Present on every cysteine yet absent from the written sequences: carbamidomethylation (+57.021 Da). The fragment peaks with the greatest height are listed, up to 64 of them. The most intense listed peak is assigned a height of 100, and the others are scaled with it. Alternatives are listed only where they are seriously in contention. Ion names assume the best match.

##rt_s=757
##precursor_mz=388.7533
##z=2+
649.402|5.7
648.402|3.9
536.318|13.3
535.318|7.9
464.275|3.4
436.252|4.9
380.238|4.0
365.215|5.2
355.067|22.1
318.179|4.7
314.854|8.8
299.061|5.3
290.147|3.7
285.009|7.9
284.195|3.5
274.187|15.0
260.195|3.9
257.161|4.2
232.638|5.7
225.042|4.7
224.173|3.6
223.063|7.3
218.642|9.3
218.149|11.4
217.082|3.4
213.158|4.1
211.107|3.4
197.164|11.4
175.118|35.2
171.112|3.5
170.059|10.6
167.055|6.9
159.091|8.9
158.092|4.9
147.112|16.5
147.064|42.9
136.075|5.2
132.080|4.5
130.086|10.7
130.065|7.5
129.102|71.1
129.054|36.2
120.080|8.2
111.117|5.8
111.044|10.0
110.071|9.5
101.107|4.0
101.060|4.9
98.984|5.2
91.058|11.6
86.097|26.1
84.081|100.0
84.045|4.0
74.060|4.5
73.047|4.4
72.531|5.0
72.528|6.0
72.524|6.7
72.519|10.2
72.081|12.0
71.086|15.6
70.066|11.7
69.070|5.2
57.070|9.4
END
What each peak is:
y1	147.112
y2	218.149
y3	365.215
y4	436.252
y5	535.318
y6	648.402
y1-H2O	129.102
y1-NH3	130.086
b2-H2O	224.173
a1	101.107
precursor-NH3²⁺	380.238
immonium V	72.081
immonium K-NH3	84.081
immonium L/I	86.097
immonium F	120.080
Possible identities: {"KIVAFAK": "99%"}
Modifications: none
Molecular formula: C38H65N9O8
Mass error: -4.6 ppm
Matched intensity: 39%
Bonds covered: 6 of 6
Protein: Putative aminotransferase, PLP-dependent (yfdZ, A0A0K2GIQ6)
Species: Nitrospira moscoviensis
Observed mass: 775.492 Da

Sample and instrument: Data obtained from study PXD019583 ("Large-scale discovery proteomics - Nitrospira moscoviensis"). Organism of origin: Nitrospira moscoviensis. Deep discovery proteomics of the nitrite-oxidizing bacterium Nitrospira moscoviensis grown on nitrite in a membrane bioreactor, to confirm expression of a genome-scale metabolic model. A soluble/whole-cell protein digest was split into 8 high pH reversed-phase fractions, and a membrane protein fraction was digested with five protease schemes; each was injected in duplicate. Sample details: run type: fraction series; strain: M-1; genome: NZ_CP011801.1; material: cells; medium: NOB mineral salts medium with nitrite; setting: membrane bioreactor, steady state; extract: soluble protein fraction, high pH reversed-phase fractionated; fraction: high pH fraction 8. Protease: trypsin. The measurements were made on Q Exactive.